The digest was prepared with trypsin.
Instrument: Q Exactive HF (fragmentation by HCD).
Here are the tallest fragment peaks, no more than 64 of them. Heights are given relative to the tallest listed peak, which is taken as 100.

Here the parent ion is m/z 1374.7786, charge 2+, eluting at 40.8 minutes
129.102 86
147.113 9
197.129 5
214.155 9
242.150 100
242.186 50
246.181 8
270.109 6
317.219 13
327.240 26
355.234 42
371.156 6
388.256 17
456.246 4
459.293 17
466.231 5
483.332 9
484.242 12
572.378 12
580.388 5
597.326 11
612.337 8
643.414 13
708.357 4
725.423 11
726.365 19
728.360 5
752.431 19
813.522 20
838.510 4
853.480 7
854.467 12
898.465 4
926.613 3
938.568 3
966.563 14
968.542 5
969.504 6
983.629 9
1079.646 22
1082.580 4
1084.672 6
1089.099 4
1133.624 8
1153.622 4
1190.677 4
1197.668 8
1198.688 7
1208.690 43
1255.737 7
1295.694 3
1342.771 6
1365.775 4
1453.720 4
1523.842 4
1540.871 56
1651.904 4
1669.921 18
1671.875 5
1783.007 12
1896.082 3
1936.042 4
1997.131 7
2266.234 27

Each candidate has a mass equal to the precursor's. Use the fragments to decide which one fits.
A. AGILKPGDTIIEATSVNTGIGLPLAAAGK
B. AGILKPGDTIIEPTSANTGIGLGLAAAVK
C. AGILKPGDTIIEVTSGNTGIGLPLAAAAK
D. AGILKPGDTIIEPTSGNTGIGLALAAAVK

D - AGILKPGDTIIEPTSGNTGIGLALAAAVK.

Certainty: very strong
Peak assignments:
y1 147.113
y2 246.181
y3 317.219
y4 388.256
y5 459.293
y6 572.378
y7 643.414
y9 813.522
y10 926.613
y11 983.629
y12 1084.672
y14 1255.737
y15 1342.771
y17 1540.871
y18 1669.921
y19 1783.007
y20 1896.082
y21 1997.131
y24 2266.234
y24(2+) 1133.624
y25(2+) 1197.668
b3 242.150
b4 355.234
b5 483.332
b6 580.388
b8 752.431
b9 853.480
b10 966.563
b11 1079.646
b12 1208.690
b20 1936.042
b23(2+) 1089.099
y1-H2O 129.102
y17-NH3 1523.842
y18-H2O 1651.904
b12-H2O 1190.677
a3 214.155
a4 327.240
a10 938.568
parent-H2O(2+) 1365.775
int LK 242.186
int PGD 270.109
int PGDT 371.156
int PGDTI 484.242
int PGDTII 597.326